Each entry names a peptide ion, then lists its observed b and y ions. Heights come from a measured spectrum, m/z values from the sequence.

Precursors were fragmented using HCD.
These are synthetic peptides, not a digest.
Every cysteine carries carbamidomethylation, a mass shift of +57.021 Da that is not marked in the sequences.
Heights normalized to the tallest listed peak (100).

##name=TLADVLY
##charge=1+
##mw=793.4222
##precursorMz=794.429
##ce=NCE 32
# Ion m/z	norm. int.	label
401.203	100.0	b4
215.139	71.0	b2
500.271	35.0	b5
286.176	22.0	b3
295.165	16.0	y2
613.356	6.0	b6
182.081	2.0	y1
END

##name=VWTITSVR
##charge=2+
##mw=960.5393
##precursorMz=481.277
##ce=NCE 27
# Ion m/z	norm. int.	label
676.399	100.0	y6
286.155	26.0	b2
575.351	17.0	y5
462.267	16.0	y4
862.478	9.0	y7
387.203	5.0	b3
431.743	4.0	y7++
361.219	3.0	y3
175.119	2.0	y1
END

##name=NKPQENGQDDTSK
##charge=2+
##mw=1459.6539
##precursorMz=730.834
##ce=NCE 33
# Ion m/z	norm. int.	label
1218.523	100.0	y11
609.765	60.0	y11++
993.412	22.0	y9
243.145	19.0	b2
864.369	16.0	y8
147.113	15.0	y1
335.193	14.0	y3
234.145	12.0	y2
673.813	12.0	y12++
750.326	12.0	y7
450.219	11.0	y4
1121.471	9.0	y10
565.246	6.0	y5
1126.476	3.0	b10
693.305	2.0	y6
597.299	1.0	b5
END

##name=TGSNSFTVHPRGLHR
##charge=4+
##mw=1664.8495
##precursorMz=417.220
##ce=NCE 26
# Ion m/z	norm. int.	label
536.810	100.0	y9++
653.860	55.0	y11++
610.344	45.0	y10++
436.752	36.0	y7++
486.286	35.0	y8++
368.222	29.0	y6++
159.076	16.0	b2
175.119	13.0	y1
710.881	13.0	y12++
503.267	9.0	y13+++
497.920	7.0	b14+++
436.242	6.0	y11+++
291.504	5.0	y7+++
447.183	5.0	b5
474.257	5.0	y12+++
522.275	5.0	y14+++
358.209	4.0	y9+++
407.232	4.0	y10+++
324.526	2.0	y8+++
246.108	1.0	b3
END

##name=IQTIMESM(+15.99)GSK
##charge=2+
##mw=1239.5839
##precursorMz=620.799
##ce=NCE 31
# Ion m/z	norm. int.	label
999.449	100.0	y9
242.150	62.0	b2
785.317	57.0	y7
898.401	28.0	y8
654.276	22.0	y6
525.234	21.0	y5
343.198	20.0	b3
291.166	5.0	y3
438.202	4.0	y4
1127.507	4.0	y10
564.257	3.0	y10++
147.113	2.0	y1
234.145	2.0	y2
393.162	2.0	y7++
449.704	2.0	y8++
END

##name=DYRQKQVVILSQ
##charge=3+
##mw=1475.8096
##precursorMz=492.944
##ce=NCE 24
# Ion m/z	norm. int.	label
565.819	100.0	b9++
147.076	96.0	y1
622.362	89.0	b10++
234.108	77.0	y2
665.878	51.0	b11++
509.277	31.0	b8++
459.743	9.0	b7++
347.193	7.0	y3
563.257	4.0	b4
435.199	3.0	b3
918.479	3.0	b7
1017.548	3.0	b8
279.098	2.0	b2
410.209	2.0	b6++
END

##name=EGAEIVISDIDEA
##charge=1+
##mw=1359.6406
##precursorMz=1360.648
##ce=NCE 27
# Ion m/z	norm. int.	label
599.304	100.0	b6
712.388	54.0	b7
500.235	42.0	b5
914.447	41.0	b9
387.151	24.0	b4
762.352	17.0	y7
1027.531	12.0	b10
799.420	9.0	b8
1142.558	8.0	b11
1271.600	7.0	b12
861.420	6.0	y8
258.108	5.0	b3
649.268	5.0	y6
447.209	3.0	y4
187.071	2.0	b2
END

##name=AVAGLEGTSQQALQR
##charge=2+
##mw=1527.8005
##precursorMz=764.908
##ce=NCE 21
# Ion m/z	norm. int.	label
679.855	100.0	y13++
988.517	93.0	y9
1117.560	66.0	y10
541.298	55.0	b6
412.255	45.0	b5
830.448	42.0	y7
644.336	37.0	y12++
303.178	35.0	y2
416.262	30.0	y3
487.299	29.0	y4
175.119	26.0	y1
615.357	24.0	y5
931.496	23.0	y8
743.416	21.0	y6
699.367	19.0	b8
299.171	16.0	b4
1113.553	15.0	b12
1042.516	14.0	b11
598.320	13.0	b7
1226.638	13.0	b13
171.113	12.0	b2
1354.696	12.0	b14
242.150	11.0	b3
615.826	10.0	y11++
1287.665	10.0	y12
914.458	9.0	b10
786.399	8.0	b9
1358.702	7.0	y13
559.283	6.0	y10++
1230.644	6.0	y11
729.389	3.0	y14++
END